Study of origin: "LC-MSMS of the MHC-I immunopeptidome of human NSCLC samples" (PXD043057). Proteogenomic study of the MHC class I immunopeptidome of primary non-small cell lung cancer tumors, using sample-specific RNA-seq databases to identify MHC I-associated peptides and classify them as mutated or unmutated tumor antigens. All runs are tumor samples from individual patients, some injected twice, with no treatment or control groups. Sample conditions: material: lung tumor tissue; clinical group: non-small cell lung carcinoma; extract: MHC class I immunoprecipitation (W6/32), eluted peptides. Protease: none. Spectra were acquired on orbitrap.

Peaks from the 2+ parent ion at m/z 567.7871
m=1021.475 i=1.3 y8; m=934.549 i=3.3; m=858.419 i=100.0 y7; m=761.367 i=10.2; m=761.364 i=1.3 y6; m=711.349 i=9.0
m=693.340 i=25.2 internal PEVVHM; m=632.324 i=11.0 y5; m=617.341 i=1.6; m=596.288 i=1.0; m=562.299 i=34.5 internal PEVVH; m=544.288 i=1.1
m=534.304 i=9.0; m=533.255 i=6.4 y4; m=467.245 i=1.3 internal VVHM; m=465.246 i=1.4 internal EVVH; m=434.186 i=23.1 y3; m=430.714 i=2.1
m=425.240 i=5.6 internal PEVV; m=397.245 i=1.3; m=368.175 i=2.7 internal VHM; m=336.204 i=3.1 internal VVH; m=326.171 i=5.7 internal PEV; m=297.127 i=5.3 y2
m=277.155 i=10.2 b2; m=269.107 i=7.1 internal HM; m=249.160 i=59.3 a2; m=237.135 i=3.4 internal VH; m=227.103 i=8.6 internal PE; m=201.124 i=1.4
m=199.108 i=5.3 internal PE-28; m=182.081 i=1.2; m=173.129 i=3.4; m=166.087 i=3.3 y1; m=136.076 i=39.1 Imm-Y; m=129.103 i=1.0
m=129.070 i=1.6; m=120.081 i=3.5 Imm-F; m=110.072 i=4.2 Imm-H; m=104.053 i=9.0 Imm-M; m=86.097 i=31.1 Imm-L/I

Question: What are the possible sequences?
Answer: IYPEVVHMF (firm, 99%)